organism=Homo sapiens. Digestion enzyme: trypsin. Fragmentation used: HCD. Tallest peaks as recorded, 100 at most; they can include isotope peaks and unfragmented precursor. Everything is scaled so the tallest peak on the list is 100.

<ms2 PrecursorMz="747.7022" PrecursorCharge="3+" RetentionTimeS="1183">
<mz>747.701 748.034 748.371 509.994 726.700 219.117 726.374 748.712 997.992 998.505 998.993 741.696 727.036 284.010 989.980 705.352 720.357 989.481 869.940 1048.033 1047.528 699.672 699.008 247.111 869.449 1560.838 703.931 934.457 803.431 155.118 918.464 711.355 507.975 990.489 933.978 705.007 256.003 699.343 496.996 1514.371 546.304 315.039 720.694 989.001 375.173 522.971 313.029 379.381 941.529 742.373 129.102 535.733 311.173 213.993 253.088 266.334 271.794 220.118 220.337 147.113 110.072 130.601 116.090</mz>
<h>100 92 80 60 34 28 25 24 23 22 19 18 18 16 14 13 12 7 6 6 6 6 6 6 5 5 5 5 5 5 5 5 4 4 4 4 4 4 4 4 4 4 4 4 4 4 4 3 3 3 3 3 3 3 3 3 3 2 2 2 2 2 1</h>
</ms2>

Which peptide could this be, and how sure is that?
M(ox)VQEAEKYKAEDEKQRDK (very high)

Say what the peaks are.
129.10 = y1-H2O | 147.11 = y1 | 219.12 = a2 | 220.12 = a2 M+1 | 247.11 = b2 | 311.17 = b3-CH4SO | 375.17 = b3 | 546.30 = y4 | 705.35 = y11++ | 741.70 = precursor-H2O+++ | 747.70 = precursor+++ | 748.03 = precursor+++ M+1 | 748.37 = precursor+++ M+2 | 748.71 = precursor+++ M+3 | 803.43 = y6 | 869.45 = y14++ | 918.46 = y7 | 933.98 = y15++ | 989.00 = y16-H2O++ | 989.48 = y16-NH3++ | 989.98 = y16-NH3++ M+1 | 990.49 = y16-NH3++ M+2 | 997.99 = y16++ | 1047.53 = y17++ | 1048.03 = y17++ M+1